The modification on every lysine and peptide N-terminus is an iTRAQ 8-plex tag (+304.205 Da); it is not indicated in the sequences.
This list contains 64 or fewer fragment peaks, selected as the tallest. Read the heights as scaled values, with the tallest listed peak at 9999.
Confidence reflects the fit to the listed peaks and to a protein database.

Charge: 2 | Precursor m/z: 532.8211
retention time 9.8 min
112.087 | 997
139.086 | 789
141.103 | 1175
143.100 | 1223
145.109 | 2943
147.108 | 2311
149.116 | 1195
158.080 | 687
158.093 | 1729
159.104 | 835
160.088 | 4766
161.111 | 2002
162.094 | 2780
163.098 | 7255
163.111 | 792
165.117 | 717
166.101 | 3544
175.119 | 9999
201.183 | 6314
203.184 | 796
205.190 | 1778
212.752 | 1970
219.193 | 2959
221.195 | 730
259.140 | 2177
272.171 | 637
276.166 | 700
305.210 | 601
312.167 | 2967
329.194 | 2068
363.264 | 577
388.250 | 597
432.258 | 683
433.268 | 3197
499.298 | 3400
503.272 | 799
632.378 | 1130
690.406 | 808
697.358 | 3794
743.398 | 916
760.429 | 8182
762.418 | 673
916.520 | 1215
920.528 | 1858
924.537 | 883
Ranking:
#1 QVTGVTR - 0.95
Modifications: only the fixed ones; Formula: C38[13C]7H81N14[15N]O14; Mass error: -1.5 ppm; Intensity explained: 22%; Bonds covered: 5 of 6; From protein: Nascent polypeptide associated complex subunit alpha (A0A3Q1EDE0); Residues: 87-93; Organism: Acanthochromis polyacanthus
Assignments:
  112.087 immonium R-NH3
  158.093 y1-NH3
  175.119 y1
  259.140 y2-NH3
  276.166 y2
  305.210 cleaved tag
  432.258 y4
  433.268 b1
  632.378 y6
  690.406 b4

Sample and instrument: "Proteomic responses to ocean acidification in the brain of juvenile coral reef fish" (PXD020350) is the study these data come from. This sample is of Acanthochromis polyacanthus origin. The study examines how elevated CO2 (short-term, long-term developmental and inter-generational exposure) affects the brain proteome of 5-week-old juvenile spiny damselfish whose parents were either behaviourally sensitive or tolerant to elevated CO2. Pools of three brains per treatment and parental phenotype were labelled with iTRAQ 8-plex, giving two experiments (two family lines) each mixing four CO2 treatments for two parental phenotypes. Sample details: material: whole brain; time: juvenile, 5 weeks old; extract: protein, tryptic peptides, SCX fractionated; mixed channels: control and elevated CO2 (short-term, long-term, inter-generational) for sensitive and tolerant parental phenotypes. The peptides result from digestion with trypsin. Data acquired on Q Exactive HF.